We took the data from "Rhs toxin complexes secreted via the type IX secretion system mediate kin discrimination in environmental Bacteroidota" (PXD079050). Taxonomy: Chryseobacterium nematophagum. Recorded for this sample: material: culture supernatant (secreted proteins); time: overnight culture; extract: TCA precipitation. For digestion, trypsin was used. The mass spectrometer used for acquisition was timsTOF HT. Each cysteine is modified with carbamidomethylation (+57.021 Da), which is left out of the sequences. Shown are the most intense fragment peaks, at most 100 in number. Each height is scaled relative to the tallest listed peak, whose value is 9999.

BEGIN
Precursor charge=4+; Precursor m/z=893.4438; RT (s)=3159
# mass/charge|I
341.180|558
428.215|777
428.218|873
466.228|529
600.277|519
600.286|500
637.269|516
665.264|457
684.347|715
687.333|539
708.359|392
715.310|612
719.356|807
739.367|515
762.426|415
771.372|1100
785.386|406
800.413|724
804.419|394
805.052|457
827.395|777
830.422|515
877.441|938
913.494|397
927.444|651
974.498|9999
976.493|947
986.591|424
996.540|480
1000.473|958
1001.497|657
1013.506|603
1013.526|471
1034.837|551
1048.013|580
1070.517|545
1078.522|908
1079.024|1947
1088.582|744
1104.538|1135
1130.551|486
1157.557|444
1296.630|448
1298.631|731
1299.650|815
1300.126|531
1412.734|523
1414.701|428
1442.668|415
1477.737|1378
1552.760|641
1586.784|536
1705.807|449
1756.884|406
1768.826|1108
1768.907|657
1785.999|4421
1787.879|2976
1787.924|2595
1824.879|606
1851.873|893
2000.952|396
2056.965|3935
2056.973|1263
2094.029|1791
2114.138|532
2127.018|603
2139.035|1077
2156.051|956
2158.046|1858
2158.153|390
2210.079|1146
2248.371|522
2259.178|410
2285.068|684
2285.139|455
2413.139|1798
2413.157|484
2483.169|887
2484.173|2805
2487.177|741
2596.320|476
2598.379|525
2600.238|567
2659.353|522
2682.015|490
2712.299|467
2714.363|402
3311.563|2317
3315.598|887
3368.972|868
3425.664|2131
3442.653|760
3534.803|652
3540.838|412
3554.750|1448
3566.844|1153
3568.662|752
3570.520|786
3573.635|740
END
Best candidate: KQDVTDLLTYYHPDYFGVQEALPDQMKDIK
Certainty: probable
Could also be: nothing close
PTMs: none; Theoretical neutral mass: 3569.7388 Da; Error: +2.0 ppm; Explained intensity: 43%; Bond coverage: 14 of 29; Source protein: Endonuclease/exonuclease/phosphatase family protein (D1632_04485, A0A3M7LFZ3); Protein's organism: Chryseobacterium nematophagum; Measured neutral mass: 3569.746 Da
Assigned peaks:
- 428.215: internal VQEA
- 600.286: internal PDQMK
- 687.333: b6
- 708.359: y12++
- 715.310: internal PDQMKD
- 719.356: b18+++
- 739.367: b12++
- 762.426: y6
- 800.413: b7
- 805.052: b20+++
- 877.441: y7
- 913.494: b8
- 974.498: y8
- 996.540: b9-H2O
- 1000.473: b16++
- 1078.522: b18++
- 1079.024: b18++ isotope
- 1104.538: b28+++
- 1477.737: b12
- 2056.965: b17
- 2094.029: y18
- 2139.035: b18-NH3
- 2156.051: b18
- 2413.139: b20
- 2484.173: b21
- 3311.563: b28
- 3425.664: y29-NH3
- 3442.653: y29